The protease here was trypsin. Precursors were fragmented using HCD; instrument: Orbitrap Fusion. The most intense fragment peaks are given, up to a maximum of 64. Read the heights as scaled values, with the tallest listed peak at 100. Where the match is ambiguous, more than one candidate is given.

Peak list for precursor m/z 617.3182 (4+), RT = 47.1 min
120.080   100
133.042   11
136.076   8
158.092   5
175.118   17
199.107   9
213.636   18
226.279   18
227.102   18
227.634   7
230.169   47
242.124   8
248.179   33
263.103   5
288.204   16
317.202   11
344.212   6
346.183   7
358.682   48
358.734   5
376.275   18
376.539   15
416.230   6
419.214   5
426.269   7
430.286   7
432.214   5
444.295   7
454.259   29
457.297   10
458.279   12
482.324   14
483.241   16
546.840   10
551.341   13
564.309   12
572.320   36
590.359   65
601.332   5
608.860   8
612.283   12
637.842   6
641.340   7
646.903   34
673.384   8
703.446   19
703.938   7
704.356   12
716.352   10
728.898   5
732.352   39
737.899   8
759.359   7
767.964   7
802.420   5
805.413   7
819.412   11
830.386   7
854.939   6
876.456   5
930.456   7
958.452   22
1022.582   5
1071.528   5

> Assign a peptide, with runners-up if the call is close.
[TMT6plex]-SHFDFEEEDVDK[TMT6plex]LEIR, 99%

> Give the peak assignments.
120.080: Imm-F
158.092: y1-17
175.118: y1
227.634: b2(2+)
230.169: tag ion
288.204: y2
317.202: b1
358.682: b4(2+)
426.269: a2
432.214: b5(2+)
444.295: y5(2+)
454.259: b2
551.341: y7(2+)
601.332: b3
608.860: y8(2+)
673.384: y9(2+)
716.352: b4
728.898: y10-18(2+)
737.899: y10(2+)
802.420: y11(2+)

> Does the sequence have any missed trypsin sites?
The missed-cleavage count is 1, with no cut after K12.